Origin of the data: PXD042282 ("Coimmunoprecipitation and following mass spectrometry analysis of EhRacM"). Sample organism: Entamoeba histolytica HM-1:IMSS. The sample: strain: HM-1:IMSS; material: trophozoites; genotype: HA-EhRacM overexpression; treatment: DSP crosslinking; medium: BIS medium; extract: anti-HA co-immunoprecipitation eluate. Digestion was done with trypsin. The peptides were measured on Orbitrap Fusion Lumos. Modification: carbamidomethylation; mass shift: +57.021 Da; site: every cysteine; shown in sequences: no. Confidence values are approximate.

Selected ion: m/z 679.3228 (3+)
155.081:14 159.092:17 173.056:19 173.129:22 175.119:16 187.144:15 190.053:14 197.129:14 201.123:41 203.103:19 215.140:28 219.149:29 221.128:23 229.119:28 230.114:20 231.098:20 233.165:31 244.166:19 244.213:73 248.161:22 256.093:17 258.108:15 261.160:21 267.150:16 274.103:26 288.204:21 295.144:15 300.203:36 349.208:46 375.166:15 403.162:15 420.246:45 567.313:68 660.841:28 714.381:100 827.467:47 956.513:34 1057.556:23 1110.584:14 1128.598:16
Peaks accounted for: [(248.161, "y2+ +TK"), (349.208, "y3+ +T"), (420.246, "y4+ +A"), (567.313, "y5+ +F"), (714.381, "y6+ +F"), (827.467, "y7+ +L"), (956.513, "y8+ +E"), (1057.556, "y9+ +T"), (1128.598, "y10+ +A"), (173.056, "b2+ +GD"), (274.103, "b3+ +T"), (1110.584, "y10-H2O+"), (256.093, "b3-H2O+"), (403.162, "b4-H2O+"), (203.103, "internal-TT"), (230.114, "internal-TQ"), (231.098, "internal-TE"), (233.165, "internal-LF-CO"), (258.108, "internal-QE"), (261.160, "internal-LF"), (267.150, "internal-FF-CO"), (295.144, "internal-FF")]
Ranking: {"GDTFTQEEATELFFATTK": "99%"}
Mods: none | Molecular formula: C91H134N20O33 | Error: +2.1 ppm | Bond coverage: 11 of 17 | Protein match: Coatomer subunit gamma (EHI_040700, A0A8U0WPW7) | Position in protein: 55-72 | Taxon: Entamoeba histolytica